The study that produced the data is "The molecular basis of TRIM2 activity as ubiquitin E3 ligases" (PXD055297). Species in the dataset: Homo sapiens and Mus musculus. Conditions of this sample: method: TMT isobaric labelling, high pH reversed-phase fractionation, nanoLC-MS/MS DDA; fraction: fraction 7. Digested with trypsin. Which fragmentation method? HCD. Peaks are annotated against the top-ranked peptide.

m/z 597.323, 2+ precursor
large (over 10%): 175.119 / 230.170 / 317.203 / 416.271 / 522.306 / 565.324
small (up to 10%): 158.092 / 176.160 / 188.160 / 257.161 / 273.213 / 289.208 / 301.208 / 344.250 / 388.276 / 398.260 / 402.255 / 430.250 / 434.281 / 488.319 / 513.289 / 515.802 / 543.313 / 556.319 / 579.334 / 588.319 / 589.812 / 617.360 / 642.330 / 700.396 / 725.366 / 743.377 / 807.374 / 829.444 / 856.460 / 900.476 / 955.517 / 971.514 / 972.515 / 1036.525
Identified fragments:
y1+ +R 175.119
y4+ +TLV 488.319
y5+ +E 617.360
b1+ +[+229.1629]-A 301.208
b2+ +E 430.250
b5+ +M[+15.9949]ET 807.374
y1-NH3+ 158.092
y2-NH3+ 257.161
y6-CH4SO+ 700.396
y7-CH4SO+ 829.444
b3-CH4SO+ 513.289
b4-CH4SO+ 642.330
b5-CH4SO+ 743.377
b6-CH4SO+ 856.460
a1+ 273.213
a2+ 402.255
parent-CH4SO++ 565.324
parent-H2O++ 588.319
whole tag 230.170
Possible identities:
- [+229.1629]-AEM[+15.9949]ETLVR (0.90)
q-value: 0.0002
Stretches of unproven order: L6-V7